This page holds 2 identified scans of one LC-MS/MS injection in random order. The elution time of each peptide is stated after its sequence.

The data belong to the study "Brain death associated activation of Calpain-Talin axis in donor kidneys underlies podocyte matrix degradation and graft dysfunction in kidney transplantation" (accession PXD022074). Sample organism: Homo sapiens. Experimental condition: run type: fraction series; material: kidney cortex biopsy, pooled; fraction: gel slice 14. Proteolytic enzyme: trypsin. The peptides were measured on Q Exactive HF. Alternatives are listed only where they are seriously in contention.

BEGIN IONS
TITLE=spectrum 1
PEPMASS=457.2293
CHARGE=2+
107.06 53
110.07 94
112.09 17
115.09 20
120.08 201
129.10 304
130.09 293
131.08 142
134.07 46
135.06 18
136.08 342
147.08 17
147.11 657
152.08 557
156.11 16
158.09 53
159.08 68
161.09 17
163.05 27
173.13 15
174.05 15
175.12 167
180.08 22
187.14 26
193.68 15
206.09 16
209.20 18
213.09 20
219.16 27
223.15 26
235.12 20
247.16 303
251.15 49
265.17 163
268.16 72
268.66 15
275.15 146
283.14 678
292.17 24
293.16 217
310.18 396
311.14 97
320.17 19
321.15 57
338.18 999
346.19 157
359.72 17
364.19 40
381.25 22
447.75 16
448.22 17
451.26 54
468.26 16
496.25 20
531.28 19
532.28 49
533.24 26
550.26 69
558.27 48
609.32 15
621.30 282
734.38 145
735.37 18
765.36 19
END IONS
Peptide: (+42.01)-HLAPDYR
Reliability: probable, 85%
Close rivals: another sequence or form, unlikely, 15%
Fragment annotation: 110.07 is imm(H) | 112.09 is imm(R-NH3) | 136.08 is imm(Y) | 152.08 is a1 | 158.09 is y1-NH3 | 175.12 is y1 | 180.08 is b1 | 213.09 is int PD | 265.17 is a2 | 275.15 is b2-H2O | 293.16 is b2 | 320.17 is y2-H2O | 321.15 is y2-NH3 | 338.18 is y2 | 346.19 is b3-H2O | 364.19 is b3 | 448.22 is parent-H2O++ | 533.24 is y4-NH3 | 550.26 is y4 | 558.27 is b5-H2O | 621.30 is y5 | 734.38 is y6
RT (min): 29.0

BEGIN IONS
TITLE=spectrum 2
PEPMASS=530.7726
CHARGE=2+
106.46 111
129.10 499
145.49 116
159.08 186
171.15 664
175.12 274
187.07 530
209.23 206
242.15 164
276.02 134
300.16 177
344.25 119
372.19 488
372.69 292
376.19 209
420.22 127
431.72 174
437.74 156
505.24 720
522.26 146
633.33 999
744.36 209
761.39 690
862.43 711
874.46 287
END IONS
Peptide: GEIQKENSR
Reliability: confident, 99%
Close rivals: none close
Fragment annotation: 159.08 is a2 | 175.12 is y1 | 187.07 is b2 | 242.15 is int IQ | 300.16 is b3 | 372.19 is y6-H2O++ | 372.69 is y6-NH3++ | 376.19 is y3 | 437.74 is y7++ | 505.24 is y4 | 522.26 is parent-NH3++ | 633.33 is y5 | 744.36 is y6-NH3 | 761.39 is y6 | 874.46 is y7
RT (min): 18.6